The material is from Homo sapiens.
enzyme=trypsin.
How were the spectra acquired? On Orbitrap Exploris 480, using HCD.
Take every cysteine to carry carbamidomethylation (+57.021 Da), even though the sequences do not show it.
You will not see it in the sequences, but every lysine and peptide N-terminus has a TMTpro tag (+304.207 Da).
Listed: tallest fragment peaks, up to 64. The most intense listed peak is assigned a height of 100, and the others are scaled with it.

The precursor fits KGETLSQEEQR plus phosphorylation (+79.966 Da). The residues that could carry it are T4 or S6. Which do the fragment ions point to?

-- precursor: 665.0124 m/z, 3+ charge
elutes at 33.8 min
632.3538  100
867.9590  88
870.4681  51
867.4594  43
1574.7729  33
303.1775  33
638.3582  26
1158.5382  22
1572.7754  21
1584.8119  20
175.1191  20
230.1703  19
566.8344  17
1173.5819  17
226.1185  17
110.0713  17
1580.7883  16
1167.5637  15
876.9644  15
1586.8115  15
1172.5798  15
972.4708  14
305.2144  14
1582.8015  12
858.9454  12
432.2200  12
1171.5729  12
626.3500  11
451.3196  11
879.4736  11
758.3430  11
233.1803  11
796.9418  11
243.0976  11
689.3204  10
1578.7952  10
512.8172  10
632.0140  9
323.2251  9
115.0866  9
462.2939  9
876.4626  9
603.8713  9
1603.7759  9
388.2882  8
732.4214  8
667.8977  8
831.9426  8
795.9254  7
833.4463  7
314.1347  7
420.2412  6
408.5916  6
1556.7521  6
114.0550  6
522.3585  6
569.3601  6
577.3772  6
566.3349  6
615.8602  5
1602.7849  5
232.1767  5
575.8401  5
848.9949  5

KGETLS(ph)QEEQR, with S6 as the site. On the basis of b4 2+ at 512.8172 and b5 2+ at 569.3601, the site that fits is S6, not T4.

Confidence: very strong
Assignments: 175.1191 y1; 303.1775 y2; 432.2200 y3; 689.3204 y5; 462.2939 b3 2+; 512.8172 b4 2+; 569.3601 b5 2+; 758.3430 y6-H3PO4; 972.4708 y8-H3PO4; 1158.5382 y10-H3PO4; 603.8713 b6-H3PO4 2+; 667.8977 b7-H3PO4 2+; 732.4214 b8-H3PO4 2+; 796.9418 b9-H3PO4 2+; 632.3538 precursor-H3PO4 3+; 305.2144 tag ion